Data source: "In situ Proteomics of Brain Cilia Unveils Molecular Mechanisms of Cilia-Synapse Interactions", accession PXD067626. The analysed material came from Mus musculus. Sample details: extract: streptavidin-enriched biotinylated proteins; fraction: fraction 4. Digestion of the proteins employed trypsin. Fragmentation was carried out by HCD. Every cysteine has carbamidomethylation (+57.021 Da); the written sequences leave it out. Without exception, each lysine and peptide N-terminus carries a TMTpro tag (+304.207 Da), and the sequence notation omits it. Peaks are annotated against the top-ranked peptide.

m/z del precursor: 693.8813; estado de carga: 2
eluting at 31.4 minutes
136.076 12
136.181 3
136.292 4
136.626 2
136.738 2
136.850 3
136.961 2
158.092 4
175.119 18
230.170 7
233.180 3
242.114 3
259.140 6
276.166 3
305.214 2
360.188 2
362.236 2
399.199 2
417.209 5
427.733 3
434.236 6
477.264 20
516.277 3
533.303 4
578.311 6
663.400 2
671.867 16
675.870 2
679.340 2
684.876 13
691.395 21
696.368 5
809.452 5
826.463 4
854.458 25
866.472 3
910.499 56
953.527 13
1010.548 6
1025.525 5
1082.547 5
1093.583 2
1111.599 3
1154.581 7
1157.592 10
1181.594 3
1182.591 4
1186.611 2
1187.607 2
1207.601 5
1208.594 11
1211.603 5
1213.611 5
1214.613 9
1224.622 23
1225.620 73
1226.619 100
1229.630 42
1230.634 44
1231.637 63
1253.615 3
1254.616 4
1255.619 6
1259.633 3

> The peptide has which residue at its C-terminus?
Arginine [R].

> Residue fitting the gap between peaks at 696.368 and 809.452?
A gap of 113.084 fits leucine or isoleucine (L/I), residue mass 113.084.

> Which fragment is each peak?
175.119 = y(1); 276.166 = y(2); 434.236 = y(4); 533.303 = y(5); 696.368 = y(6); 809.452 = y(7); 910.499 = y(8); 1025.525 = y(9); 362.236 = b(1); 477.264 = b(2); 578.311 = b(3); 691.395 = b(4); 854.458 = b(5); 953.527 = b(6); 1010.548 = b(7); 1111.599 = b(8); 158.092 = y(1)-17; 259.140 = y(2)-17; 360.188 = y(3)-17; 417.209 = y(4)-17; 516.277 = y(5)-17; 679.340 = y(6)-17; 1093.583 = b(8)-18; 663.400 = a(4); 826.463 = a(5); 684.876 = precursor-18(2+); 136.076 = immonium Y; 305.214 = tag ion

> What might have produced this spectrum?
GDTLYVGTTR (0.99)

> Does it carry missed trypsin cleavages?
There are none.

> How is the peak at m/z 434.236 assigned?
You are looking at y(4) at m/z 434.236, which corresponds to the last 4 residues (GTTR), charge 1+.

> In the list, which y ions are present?
y1, y2, y4, y5, y6, y7, y8 and y9.